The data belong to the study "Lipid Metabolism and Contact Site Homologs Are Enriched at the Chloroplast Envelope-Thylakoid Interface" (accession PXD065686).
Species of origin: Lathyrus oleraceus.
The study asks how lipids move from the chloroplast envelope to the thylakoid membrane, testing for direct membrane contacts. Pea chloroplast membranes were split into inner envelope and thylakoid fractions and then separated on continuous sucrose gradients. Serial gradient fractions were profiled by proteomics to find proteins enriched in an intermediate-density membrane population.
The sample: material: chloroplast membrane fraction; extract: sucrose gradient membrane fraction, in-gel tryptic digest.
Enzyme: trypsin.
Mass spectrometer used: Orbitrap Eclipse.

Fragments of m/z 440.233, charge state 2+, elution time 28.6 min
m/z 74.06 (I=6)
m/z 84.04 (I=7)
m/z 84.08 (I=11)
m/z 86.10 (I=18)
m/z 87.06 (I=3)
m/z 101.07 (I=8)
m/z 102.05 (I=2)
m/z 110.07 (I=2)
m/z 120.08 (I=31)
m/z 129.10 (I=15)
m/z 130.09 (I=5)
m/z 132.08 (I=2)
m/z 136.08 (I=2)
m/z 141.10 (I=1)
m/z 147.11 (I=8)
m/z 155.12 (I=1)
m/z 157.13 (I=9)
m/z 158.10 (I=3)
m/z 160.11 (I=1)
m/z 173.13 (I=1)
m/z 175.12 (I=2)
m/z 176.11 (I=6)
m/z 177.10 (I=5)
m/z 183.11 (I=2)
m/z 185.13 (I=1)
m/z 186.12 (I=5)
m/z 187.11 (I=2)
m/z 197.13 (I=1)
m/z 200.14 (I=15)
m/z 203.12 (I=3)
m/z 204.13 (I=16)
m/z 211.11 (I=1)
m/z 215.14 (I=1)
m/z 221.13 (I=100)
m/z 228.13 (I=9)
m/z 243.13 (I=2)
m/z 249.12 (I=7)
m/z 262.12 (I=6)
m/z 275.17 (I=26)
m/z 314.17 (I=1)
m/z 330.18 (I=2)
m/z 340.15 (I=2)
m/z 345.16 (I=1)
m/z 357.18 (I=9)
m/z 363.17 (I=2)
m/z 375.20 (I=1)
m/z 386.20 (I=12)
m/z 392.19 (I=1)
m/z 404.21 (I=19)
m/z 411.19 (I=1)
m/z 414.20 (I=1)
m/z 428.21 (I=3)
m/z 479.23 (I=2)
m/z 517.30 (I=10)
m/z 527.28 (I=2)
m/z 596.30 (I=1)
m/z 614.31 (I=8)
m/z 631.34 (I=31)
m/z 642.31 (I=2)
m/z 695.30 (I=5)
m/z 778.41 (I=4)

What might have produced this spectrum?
{"TFNEIQK": "85%", "TFNIEQK": "10%"}
The order of two neighbouring residues is in doubt.

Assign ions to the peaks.
| m/z | ion |
|---|---|
| 147.11 | y1 +K |
| 275.17 | y2 +Q |
| 517.30 | y4 +EI |
| 631.34 | y5 +N |
| 778.41 | y6 +F |
| 249.12 | b2 +TF |
| 363.17 | b3 +N |
| 129.10 | y1-H2O |
| 130.09 | y1-NH3 |
| 614.31 | y5-NH3 |
| 345.16 | b3-H2O |
| 74.06 | a1 |
| 221.13 | a2 |
| 215.14 | internal-EI-CO |
| 243.13 | internal-EI |
| 262.12 | internal-FN |
| 357.18 | internal-NEI |
| 84.04 | E-H2O immonium |
| 84.08 | K-NH3 immonium |
| 86.10 | L/I immonium |
| 87.06 | N immonium |
| 101.07 | Q immonium |
| 102.05 | E immonium |
| 120.08 | F immonium |

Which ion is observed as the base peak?
m/z: 221.13 | Ion: a2 | Description: the first 2 residues (TF), charge 1+, minus CO

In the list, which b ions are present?
b2 and b3.

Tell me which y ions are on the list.
y1, y2, y4, y5 and y6.

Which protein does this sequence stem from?
CBS domain-containing protein cbsx2 (KIW84_073255, A0A9D4VPG7, Pisum sativum), residues 171 to 177.